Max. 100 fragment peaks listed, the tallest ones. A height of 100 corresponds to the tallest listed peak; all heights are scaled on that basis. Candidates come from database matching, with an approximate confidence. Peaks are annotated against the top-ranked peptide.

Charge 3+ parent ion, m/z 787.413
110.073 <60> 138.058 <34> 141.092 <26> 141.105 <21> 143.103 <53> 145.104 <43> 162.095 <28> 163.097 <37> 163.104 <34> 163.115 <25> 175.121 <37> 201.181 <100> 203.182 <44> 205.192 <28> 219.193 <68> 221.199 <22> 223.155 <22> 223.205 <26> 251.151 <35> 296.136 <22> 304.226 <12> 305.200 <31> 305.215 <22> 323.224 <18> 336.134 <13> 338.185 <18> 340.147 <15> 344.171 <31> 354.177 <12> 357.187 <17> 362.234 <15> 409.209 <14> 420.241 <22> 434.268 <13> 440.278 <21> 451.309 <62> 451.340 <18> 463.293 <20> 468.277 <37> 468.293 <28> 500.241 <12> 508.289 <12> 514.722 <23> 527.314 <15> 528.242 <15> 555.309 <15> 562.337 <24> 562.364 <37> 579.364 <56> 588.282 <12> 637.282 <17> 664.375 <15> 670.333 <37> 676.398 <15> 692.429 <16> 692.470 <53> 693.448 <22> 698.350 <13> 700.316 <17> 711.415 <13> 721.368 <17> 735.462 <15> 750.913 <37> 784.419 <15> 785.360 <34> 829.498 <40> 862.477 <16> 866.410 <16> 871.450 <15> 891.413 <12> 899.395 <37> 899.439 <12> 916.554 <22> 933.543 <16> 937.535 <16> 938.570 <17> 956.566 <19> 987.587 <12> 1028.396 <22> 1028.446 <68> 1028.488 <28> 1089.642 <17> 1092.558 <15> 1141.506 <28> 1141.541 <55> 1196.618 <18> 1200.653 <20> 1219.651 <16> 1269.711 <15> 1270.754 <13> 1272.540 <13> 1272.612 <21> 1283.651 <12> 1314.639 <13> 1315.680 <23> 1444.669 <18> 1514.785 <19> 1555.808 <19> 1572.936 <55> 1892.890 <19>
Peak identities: 692.470 y3; 916.554 y5; 987.587 y6; 468.277 b1; 555.309 b2; 670.333 b3; 785.360 b4; 899.395 b5; 1028.446 b6; 1141.541 b7; 1444.669 b10; 891.413 b13++; 1892.890 b14-NH3; 440.278 a1; 527.314 a2; 296.136 internal ASH; 338.185 internal SHL; 110.073 H immonium; 305.215 tag ion
Top hit: (itraq8)-YSDDNELMTASHLQK(itraq8)
Confidence: 0.99
Mods: an iTRAQ 8-plex tag on the N-terminus and an iTRAQ 8-plex tag on K15
Chemical formula: C87[13C]14H162N26[15N]2O34S
Monoisotopic mass: 2359.1939 Da
Intensity explained: 23%
Observed mass: 2359.217 Da

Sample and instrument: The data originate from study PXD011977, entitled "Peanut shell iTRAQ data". The sample was prepared from Arachis hypogaea. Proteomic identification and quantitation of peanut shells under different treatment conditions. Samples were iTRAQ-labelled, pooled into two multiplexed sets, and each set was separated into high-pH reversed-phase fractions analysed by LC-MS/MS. Sample details: run type: fraction series; material: shell; extract: high-pH reversed-phase peptide fraction; itraq channels: mixed treatment conditions. The digesting enzyme was trypsin. The instrument in this experiment was TripleTOF 5600.